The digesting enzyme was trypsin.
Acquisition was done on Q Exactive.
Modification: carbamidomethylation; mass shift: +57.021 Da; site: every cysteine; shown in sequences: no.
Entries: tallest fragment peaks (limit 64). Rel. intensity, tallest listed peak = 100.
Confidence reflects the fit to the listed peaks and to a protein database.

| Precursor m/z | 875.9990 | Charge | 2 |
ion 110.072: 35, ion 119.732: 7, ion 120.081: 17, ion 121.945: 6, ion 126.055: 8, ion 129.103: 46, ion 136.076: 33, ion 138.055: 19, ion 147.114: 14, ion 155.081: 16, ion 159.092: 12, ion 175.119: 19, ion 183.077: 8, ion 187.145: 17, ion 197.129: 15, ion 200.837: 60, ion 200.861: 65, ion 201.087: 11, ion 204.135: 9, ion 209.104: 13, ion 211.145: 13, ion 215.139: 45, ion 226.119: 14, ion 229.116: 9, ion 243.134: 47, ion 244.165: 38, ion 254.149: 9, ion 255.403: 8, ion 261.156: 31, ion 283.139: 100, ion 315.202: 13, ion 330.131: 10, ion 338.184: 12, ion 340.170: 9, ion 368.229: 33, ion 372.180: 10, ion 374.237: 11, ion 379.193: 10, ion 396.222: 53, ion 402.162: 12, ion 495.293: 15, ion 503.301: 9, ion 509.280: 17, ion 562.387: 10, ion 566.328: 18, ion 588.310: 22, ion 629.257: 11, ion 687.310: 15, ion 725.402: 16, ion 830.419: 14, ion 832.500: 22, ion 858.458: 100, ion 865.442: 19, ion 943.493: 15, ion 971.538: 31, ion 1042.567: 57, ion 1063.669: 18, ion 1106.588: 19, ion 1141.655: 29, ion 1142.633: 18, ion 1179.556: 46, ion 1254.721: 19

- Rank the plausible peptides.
  - TLPGQIVAIGVNCIAPK (near certain, 99%)

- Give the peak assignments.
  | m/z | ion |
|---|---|
| 129.10 | y1-H2O+ |
| 147.11 | y1+ |
| 187.15 | a2+ |
| 197.13 | b2-H2O+ |
| 215.14 | b2+ |
| 244.17 | y2+ |
| 283.14 | PGQ internal |
| 315.20 | y3+ |
| 396.22 | LPGQ internal |
| 495.29 | PGQIV internal |
| 566.33 | PGQIVA internal |
| 588.31 | y5+ |
| 858.46 | y8+ |
| 971.54 | y9+ |
| 1042.57 | y10+ |
| 1141.66 | y11+ |
| 1254.72 | y12+ |

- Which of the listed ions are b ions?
  b2.

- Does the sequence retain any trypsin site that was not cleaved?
  Missed sites: 0.

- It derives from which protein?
  Selenocysteine Se-methyltransferase (550789, A0A7M7R7C6), residues 217 to 233.

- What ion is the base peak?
  It is y8+ at m/z 858.458: the last 8 residues (GVNCIAPK), charge 1+.